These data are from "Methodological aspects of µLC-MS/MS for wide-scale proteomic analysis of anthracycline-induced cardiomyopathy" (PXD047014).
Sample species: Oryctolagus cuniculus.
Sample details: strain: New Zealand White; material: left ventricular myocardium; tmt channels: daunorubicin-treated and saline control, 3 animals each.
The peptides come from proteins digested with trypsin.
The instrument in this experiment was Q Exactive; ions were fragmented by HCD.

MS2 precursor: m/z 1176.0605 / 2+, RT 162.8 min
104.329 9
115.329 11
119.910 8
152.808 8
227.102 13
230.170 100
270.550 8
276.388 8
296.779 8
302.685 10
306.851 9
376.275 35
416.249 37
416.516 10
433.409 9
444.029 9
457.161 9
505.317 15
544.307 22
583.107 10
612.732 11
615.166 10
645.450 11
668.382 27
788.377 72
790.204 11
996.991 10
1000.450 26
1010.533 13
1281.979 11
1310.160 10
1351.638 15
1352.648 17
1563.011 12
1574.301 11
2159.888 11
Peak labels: y1 = 376.275 | y2 = 505.317 | y3 = 668.382 | y6 = 1010.533 | b1 = 416.249 | b2 = 544.307 | b4 = 788.377 | b6 = 1000.450 | PE internal = 227.102 | intact tag = 230.170
Call: [+229.1629]-WQEDPDPEDDNLYEK[+229.1629] (99%)
Modifications: a TMT 6/10/11-plex tag on the N-terminus and a TMT 6/10/11-plex tag on K15
Matched intensity: 57%
Cleavages seen: 8 of 14
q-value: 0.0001
Residues whose order the peaks leave open: E3-D4, P5-D6, P7-D9, D10-L12